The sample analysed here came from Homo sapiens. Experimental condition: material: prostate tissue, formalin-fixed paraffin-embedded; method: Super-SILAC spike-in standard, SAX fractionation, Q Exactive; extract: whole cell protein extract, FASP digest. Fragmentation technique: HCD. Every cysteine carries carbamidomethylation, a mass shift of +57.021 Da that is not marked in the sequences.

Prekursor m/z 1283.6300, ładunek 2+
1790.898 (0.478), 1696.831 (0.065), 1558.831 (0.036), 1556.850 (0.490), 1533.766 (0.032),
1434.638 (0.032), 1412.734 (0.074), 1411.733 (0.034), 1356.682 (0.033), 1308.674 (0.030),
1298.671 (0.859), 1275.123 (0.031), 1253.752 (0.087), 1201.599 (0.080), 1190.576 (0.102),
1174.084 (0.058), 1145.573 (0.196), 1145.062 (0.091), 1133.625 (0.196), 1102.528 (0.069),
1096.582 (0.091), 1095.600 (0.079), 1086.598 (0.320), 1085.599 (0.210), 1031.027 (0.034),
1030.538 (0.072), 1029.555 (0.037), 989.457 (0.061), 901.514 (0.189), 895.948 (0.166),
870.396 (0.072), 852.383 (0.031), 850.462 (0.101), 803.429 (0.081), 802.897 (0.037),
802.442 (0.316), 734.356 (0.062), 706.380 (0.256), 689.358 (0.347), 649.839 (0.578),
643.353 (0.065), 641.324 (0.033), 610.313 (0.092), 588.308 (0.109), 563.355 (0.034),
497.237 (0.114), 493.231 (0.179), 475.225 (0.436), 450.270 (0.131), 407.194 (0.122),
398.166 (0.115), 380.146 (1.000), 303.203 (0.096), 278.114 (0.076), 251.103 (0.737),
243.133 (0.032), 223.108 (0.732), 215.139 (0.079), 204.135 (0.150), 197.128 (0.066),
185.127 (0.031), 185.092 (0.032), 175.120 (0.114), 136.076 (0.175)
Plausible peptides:
- ASSSSVEKSYELPDGQVITIGNER [high]
PTMs: none | Calculated monoisotopic mass: 2565.2558 Da | Precursor error: -4.0 ppm | Explained intensity: 69% | Cleavages seen: 12 of 23 | Protein match: Putative beta-actin-like protein 3 (POTEKP, Q9BYX7) | Residues: 231-254 | Order not shown by the fragments: A1-K8, S9-E11, G21-E23
Peaks accounted for: 136.076 [Y immonium]; 175.120 [y1]; 197.128 [internal IT-H2O]; 215.139 [internal IT]; 223.108 [internal SY-CO]; 243.133 [internal EL]; 251.103 [internal SY]; 380.146 [internal SYE]; 398.166 [internal PDGQ]; 475.225 [y4]; 493.231 [internal SYEL]; 497.237 [internal PDGQV]; 588.308 [y5]; 641.324 [y12-NH3++]; 649.839 [y12++]; 689.358 [y6]; 706.380 [y13++]; 802.442 [y7]; 895.948 [y16++]; 901.514 [y8]; 1029.555 [y9]; 1086.598 [y10]; 1201.599 [y11]; 1275.123 [precursor-NH3++]; 1298.671 [y12]; 1411.733 [y13]; 1790.898 [y16]